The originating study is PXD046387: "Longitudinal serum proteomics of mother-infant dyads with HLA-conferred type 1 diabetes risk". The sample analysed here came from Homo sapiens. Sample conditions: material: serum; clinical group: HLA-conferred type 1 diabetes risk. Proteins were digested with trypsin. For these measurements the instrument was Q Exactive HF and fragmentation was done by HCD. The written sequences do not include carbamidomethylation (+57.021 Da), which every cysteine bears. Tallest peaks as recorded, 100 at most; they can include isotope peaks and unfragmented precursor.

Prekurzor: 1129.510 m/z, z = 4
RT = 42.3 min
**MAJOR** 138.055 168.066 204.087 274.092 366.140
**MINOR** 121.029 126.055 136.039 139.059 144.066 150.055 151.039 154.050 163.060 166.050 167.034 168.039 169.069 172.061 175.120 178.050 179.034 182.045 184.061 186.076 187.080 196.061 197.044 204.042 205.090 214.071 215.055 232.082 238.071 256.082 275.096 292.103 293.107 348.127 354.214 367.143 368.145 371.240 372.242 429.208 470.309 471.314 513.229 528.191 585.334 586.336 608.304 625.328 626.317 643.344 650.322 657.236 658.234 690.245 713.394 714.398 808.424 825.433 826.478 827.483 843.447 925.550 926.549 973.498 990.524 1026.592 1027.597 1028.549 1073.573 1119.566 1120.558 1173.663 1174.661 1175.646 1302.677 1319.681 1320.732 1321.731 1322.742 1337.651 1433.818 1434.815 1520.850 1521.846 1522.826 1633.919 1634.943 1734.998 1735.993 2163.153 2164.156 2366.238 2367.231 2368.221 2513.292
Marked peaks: none
Match: none found
Measured neutral mass: 4514.011 Da